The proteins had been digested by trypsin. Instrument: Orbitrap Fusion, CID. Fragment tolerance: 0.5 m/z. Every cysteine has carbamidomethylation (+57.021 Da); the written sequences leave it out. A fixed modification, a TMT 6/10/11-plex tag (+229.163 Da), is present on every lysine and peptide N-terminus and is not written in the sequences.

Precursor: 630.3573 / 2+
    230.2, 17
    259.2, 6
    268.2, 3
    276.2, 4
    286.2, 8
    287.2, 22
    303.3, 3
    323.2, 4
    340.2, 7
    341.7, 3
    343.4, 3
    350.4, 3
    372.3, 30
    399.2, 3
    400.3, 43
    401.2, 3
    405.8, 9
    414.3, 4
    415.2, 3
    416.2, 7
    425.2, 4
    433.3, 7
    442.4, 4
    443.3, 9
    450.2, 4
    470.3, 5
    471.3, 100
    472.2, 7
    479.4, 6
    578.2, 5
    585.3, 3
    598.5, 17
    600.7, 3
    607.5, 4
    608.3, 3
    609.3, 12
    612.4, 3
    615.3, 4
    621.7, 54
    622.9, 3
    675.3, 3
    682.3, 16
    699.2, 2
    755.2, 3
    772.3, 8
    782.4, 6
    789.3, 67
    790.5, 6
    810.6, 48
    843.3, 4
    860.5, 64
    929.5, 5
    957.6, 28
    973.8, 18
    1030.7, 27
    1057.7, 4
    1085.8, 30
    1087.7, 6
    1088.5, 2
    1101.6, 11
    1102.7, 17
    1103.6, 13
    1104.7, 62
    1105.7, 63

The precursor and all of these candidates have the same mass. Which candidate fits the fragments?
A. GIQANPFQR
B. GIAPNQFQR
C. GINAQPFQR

Candidate B: GIAPNQFQR.

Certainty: firm
Fragment matches: 259.2 = a1; 286.2 = y2-NH3; 287.2 = b1; 303.3 = y2; 372.3 = a2; 400.3 = b2; 401.2 = b2 isotope; 433.3 = y3-NH3; 443.3 = a3; 450.2 = y3; 471.3 = b3; 472.2 = b3 isotope; 578.2 = y4; 621.7 = prec-H2O++; 675.3 = y5-NH3; 682.3 = b5; 789.3 = y6; 790.5 = y6 isotope; 810.6 = b6; 860.5 = y7; 957.6 = b7; 973.8 = y8; 1057.7 = a8; 1085.8 = b8